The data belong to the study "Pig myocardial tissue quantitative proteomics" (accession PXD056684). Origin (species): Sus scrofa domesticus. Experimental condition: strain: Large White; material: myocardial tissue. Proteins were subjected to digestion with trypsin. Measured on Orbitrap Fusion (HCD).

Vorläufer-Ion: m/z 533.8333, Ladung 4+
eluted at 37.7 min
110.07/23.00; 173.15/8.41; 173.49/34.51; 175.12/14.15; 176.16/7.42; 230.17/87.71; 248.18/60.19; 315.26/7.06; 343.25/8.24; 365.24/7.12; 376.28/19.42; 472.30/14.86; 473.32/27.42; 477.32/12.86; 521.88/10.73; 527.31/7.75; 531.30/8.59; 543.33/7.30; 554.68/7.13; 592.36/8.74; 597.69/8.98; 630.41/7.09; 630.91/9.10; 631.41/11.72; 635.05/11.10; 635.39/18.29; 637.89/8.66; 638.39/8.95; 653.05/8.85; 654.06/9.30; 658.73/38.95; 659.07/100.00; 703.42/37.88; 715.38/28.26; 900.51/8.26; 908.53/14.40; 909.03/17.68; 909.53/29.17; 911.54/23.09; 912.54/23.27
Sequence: [+229.1629]-LEAGDK[+229.1629]K[+229.1629]PETK[+229.1629] 0.99
Precursor error: +0.8 ppm
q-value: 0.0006
Observed mass: 2131.304 Da
Fragment annotation: 230.17 (whole tag) | 315.26 (a1) | 343.25 (b1) | 376.28 (y1) | 472.30 (b2) | 473.32 (y6+++) | 477.32 (y2) | 543.33 (b3) | 703.42 (y4) | 715.38 (b5)